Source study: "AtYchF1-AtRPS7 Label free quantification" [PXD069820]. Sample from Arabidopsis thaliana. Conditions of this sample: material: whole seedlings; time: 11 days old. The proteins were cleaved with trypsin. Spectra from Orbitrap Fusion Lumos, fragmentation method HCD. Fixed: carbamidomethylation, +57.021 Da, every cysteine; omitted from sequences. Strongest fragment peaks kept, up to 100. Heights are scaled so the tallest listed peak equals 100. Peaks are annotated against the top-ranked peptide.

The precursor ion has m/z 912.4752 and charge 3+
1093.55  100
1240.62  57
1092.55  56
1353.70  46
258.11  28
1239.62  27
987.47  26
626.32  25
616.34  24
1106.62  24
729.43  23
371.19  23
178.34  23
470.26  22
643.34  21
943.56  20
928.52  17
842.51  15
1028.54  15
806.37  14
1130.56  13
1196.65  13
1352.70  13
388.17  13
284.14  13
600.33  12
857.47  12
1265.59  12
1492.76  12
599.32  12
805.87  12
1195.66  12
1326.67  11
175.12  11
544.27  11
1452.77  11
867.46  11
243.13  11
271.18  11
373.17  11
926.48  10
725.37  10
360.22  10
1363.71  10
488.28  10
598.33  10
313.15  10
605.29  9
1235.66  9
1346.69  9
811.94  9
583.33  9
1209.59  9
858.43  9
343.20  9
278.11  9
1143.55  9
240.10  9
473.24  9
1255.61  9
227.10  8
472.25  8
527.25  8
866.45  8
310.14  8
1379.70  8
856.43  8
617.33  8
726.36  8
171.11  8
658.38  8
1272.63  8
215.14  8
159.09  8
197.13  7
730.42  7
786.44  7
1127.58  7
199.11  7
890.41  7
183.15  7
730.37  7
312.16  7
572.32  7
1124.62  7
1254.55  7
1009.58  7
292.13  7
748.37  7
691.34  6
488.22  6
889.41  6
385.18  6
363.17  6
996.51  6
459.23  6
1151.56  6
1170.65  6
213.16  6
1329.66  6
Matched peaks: {"360.22": "y3", "488.28": "y4", "616.34": "y5", "729.43": "y6", "842.51": "y7", "943.56": "y8", "1106.62": "y9", "1235.66": "y10", "1363.71": "y11", "1492.76": "y12", "271.18": "b2", "544.27": "b5", "643.34": "b6", "926.48": "b8", "1130.56": "b10", "343.20": "y3-NH3", "599.32": "y5-NH3", "1346.69": "y11-NH3", "527.25": "b5-NH3", "626.32": "b6-NH3", "371.19": "int(IEQ)", "373.17": "int(VSGE)", "159.09": "imm. W"}
Match: K(carb)VSGEVPWFGIEQEYTLLQQNVK
How sure: 0.55
Next best: (carb)-KVSGEVPWFGIEQEYTLLQQNVK (confidence 0.35)
The doubt is over which residue is modified.
Neutral mass: 2734.404 Da